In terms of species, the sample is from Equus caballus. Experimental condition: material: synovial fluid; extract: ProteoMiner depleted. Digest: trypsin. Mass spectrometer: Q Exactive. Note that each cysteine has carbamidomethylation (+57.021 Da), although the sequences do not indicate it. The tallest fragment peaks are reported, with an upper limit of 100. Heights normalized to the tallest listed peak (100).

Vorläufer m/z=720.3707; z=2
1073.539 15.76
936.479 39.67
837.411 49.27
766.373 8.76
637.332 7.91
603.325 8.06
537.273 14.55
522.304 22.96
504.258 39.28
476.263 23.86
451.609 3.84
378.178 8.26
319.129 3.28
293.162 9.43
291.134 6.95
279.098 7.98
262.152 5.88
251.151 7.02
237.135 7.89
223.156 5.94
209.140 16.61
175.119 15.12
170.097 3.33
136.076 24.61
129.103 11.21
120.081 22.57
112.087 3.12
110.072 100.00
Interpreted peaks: 175.119 = y1 | 262.152 = y2 | 522.304 = y4 | 637.332 = y5 | 766.373 = y6 | 837.411 = y7 | 936.479 = y8 | 1073.539 = y9 | 537.273 = y9^2+ | 504.258 = b5 | 603.325 = b6 | 293.162 = b6-H2O^2+ | 476.263 = a5 | 209.140 = internal HV-CO | 223.156 = internal LH-CO | 237.135 = internal HV | 251.151 = internal LH | 110.072 = immonium H | 112.087 = immonium R-NH3 | 120.081 = immonium F
ID: [Gln->pyro-Glu]-QAALHVAEDFISR
Assignment confidence: 0.99
Next best: none close
Mods: cyclisation to pyroglutamate on the N-terminus
Monoisotopic mass: 1438.7205 Da
Error: +4.4 ppm
Explained intensity: 86%
Backbone bonds with an ion: 8 of 12
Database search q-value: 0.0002
Protein: Macrophage-capping protein (CAPG, A0A3Q2H7R9)
Protein's organism: Equus caballus
Measured neutral mass: 1438.727 Da